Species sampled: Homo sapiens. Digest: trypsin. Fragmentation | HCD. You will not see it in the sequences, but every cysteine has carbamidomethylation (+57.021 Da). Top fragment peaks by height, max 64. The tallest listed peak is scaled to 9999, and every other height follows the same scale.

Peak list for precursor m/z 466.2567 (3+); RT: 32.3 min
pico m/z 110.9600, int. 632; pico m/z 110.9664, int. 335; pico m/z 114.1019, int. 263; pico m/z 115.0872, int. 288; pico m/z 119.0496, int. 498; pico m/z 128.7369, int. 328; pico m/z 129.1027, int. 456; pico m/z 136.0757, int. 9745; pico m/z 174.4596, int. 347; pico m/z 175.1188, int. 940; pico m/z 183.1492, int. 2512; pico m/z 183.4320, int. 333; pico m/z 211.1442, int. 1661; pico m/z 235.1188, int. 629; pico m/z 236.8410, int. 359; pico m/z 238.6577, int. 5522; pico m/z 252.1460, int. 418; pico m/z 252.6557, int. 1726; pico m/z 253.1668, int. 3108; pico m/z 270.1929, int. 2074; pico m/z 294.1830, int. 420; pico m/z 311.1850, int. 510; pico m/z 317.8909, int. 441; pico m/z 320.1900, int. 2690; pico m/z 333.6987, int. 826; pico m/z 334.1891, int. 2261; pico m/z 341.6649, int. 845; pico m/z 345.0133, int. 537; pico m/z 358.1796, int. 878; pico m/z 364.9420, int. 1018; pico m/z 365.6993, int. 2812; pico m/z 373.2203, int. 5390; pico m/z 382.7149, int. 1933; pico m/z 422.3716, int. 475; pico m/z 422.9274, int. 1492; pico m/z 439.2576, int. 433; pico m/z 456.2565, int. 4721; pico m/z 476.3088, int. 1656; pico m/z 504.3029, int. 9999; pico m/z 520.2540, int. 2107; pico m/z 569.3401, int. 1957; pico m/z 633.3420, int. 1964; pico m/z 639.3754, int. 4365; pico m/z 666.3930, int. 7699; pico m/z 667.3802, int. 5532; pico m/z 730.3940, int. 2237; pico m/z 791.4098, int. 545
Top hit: LRPHYPLM(ox)PTR
ID confidence: very high
Chemical formula: C63H101N19O15S
Precursor mass error: +2.7 ppm
Explained intensity: 81%
Cleavages seen: 7 of 10
Order taken from the database: L1-R2, P3-H4, P9-T10
Fragment assignments: 136.0757 is immonium Y; 175.1188 is y1; 183.1492 is int. PL-28; 211.1442 is int. PL; 235.1188 is int. PH; 252.6557 is b4^2; 253.1668 is b2-17; 270.1929 is b2; 333.6987 is y6-64^2; 334.1891 is b5^2; 358.1796 is int. PLM(ox); 365.6993 is y6^2; 373.2203 is y3; 382.7149 is b6^2; 439.2576 is b7^2; 456.2565 is y4-64; 476.3088 is a4; 504.3029 is b4; 520.2540 is y4; 569.3401 is y5-64; 633.3420 is y5; 639.3754 is a5; 666.3930 is y6-64; 667.3802 is b5; 730.3940 is y6